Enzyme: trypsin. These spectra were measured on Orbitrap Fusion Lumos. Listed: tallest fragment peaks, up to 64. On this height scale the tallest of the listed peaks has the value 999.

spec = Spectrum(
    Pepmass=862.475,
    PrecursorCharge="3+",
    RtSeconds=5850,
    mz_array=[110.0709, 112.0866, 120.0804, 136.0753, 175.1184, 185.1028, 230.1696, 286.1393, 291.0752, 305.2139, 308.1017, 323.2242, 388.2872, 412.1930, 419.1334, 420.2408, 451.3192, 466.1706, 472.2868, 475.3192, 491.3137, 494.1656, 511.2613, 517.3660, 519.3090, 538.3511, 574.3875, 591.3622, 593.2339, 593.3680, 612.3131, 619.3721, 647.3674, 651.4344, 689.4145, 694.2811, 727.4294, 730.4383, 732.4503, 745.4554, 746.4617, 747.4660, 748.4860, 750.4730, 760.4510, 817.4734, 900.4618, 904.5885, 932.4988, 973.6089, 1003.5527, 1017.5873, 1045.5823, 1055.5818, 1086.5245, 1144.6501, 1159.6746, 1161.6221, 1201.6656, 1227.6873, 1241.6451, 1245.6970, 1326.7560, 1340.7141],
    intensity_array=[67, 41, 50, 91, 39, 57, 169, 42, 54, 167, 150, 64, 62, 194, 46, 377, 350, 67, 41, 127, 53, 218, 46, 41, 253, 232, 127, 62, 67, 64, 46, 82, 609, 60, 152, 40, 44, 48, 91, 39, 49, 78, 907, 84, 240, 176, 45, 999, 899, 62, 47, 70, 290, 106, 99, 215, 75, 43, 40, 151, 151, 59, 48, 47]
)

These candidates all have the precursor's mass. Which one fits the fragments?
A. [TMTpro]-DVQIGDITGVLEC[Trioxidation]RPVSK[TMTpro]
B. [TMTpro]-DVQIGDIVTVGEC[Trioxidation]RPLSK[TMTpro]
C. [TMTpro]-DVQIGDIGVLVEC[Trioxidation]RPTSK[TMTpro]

[TMTpro]-DVQIGDIVTVGEC[Trioxidation]RPLSK[TMTpro], option B. Totals of matched b and y ions: 9 for A, 17 for B and 10 for C.

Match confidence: 0.90
Interpreted peaks: y_1 451.3192 | y_2 538.3511 | y_3 651.4344 | y_4 748.4860 | y_5 904.5885 | y_6 1055.5818 | y_8 1241.6451 | y_9 1340.7141 | b_1 420.2408 | b_2 519.3090 | b_3 647.3674 | b_4 760.4510 | b_5 817.4734 | b_6 932.4988 | b_7 1045.5823 | b_8 1144.6501 | b_9 1245.6970 | b_9-H2O 1227.6873 | b_10-H2O 1326.7560 | a_2 491.3137 | a_3 619.3721 | a_7 1017.5873 | internal IGD 286.1393 | internal C[Trioxidation]R 308.1017 | internal GEC[Trioxidation]R 494.1656 | R-NH3 immonium 112.0866 | tag ion 305.2139